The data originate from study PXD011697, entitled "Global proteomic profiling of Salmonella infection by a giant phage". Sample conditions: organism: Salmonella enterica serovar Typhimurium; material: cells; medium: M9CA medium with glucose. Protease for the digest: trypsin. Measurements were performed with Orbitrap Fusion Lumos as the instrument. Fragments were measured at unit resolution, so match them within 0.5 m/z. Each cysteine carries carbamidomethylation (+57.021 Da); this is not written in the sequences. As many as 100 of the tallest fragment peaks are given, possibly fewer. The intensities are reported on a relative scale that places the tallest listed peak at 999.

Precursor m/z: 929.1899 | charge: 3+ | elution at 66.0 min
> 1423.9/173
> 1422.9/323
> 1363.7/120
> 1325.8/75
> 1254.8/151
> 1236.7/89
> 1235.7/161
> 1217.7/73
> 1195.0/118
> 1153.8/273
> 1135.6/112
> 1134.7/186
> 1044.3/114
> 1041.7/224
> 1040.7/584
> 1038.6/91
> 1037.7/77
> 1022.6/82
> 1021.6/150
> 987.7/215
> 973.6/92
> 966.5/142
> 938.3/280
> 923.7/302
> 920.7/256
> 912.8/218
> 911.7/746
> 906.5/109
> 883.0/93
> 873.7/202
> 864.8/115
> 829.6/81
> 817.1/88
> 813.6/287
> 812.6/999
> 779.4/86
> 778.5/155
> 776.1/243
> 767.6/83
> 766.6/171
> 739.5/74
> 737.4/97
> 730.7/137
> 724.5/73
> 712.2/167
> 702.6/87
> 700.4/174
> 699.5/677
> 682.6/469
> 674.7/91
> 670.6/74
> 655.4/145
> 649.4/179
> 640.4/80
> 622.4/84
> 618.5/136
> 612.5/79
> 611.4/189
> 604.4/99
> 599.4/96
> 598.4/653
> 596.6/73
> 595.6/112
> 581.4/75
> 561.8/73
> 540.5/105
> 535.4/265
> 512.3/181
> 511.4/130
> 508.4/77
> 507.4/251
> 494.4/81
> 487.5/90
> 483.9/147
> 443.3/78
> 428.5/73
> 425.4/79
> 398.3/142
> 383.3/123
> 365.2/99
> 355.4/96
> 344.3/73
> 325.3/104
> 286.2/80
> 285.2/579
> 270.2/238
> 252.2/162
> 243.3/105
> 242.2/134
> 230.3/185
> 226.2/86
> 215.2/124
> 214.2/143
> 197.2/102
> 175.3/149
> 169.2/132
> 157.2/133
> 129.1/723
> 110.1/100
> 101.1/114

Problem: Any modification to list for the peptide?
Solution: No modification to report.

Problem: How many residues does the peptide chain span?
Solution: Residue count: 25.

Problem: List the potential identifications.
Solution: GVQLHNEKDLTKPATLEVITPVQVR (confidence 99%)

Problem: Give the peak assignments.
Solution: {"175.3": "y1", "598.4": "y5", "699.5": "y6", "812.6": "y7", "911.7": "y8", "1040.7": "y9", "1153.8": "y10", "1254.8": "y11", "1325.8": "y12", "1422.9": "y13", "712.2": "y13++", "776.1": "y14++", "883.0": "y16++", "1195.0": "y21++", "157.2": "b2", "285.2": "b3", "398.3": "b4", "535.4": "b5", "649.4": "b6", "325.3": "b6++", "778.5": "b7", "906.5": "b8", "1021.6": "b9", "1134.7": "b10", "1235.7": "b11", "618.5": "b11++", "1363.7": "b12", "682.6": "b12++", "766.6": "b14++", "817.1": "b15++", "873.7": "b16++", "938.3": "b17++", "987.7": "b18++", "1044.3": "b19++", "581.4": "y5-NH3", "1217.7": "b11-H2O", "129.1": "a2", "507.4": "a5", "511.4": "b9++ or b14+++", "110.1": "Imm-H", "599.4": "y5 M+1", "700.4": "y6 M+1", "779.4": "b7 M+1", "813.6": "y7 M+1", "912.8": "y8 M+1", "1041.7": "y9 M+1", "1135.6": "b10 M+1", "1236.7": "b11 M+1", "1423.9": "y13 M+1"}

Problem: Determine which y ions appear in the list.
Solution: y1, y5, y6, y7, y8, y9, y10, y11, y12, y13, y14, y16 and y21.

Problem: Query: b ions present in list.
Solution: b2, b3, b4, b5, b6, b7, b8, b9, b10, b11, b12, b14, b15, b16, b17, b18 and b19.

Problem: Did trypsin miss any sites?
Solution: 1: after K8.

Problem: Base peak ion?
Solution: That peak, m/z 812.6, is y7: the last 7 residues (ITPVQVR), charge 1+.